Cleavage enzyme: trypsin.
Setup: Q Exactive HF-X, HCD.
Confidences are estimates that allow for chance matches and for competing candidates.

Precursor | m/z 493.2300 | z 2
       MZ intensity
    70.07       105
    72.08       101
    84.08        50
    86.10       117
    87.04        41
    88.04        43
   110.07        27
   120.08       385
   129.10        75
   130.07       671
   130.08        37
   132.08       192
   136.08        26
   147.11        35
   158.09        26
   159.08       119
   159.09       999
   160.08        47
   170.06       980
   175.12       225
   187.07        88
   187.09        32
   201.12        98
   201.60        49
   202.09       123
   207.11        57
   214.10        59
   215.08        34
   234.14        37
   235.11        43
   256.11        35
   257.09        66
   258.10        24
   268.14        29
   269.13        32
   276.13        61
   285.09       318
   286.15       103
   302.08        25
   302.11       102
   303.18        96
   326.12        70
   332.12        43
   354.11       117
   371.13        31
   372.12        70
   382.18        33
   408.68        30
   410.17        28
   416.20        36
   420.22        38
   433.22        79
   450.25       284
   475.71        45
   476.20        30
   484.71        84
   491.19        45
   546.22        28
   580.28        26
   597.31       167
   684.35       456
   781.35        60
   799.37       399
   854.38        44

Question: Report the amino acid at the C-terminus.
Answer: R = arginine.

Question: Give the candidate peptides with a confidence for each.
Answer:
1. WDSFFQR | 99%

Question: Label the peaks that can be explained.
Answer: immonium W = 159.09, y5 = 684.35, y6 = 799.37, immonium F = 120.08, y3 = 450.25, y1 = 175.12, y4 = 597.31, y2-NH3 = 286.15, b2 = 302.11, y2 = 303.18, precursor-NH3^2+ = 484.71, y3-NH3 = 433.22, int. FQ = 276.13, y6-H2O = 781.35, int. SF-CO = 207.11, immonium D = 88.04, int. SF = 235.11, int. SFF = 382.18, b3-H2O = 371.13, y1-NH3 = 158.09, y4-NH3 = 580.28

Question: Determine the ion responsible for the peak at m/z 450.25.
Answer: m/z 450.25 is due to y3, that is, the last 3 residues (FQR), charge 1+.

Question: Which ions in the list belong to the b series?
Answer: b2.

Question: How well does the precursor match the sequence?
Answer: We calculate m/z 493.2300, so the error is +0.1 ppm.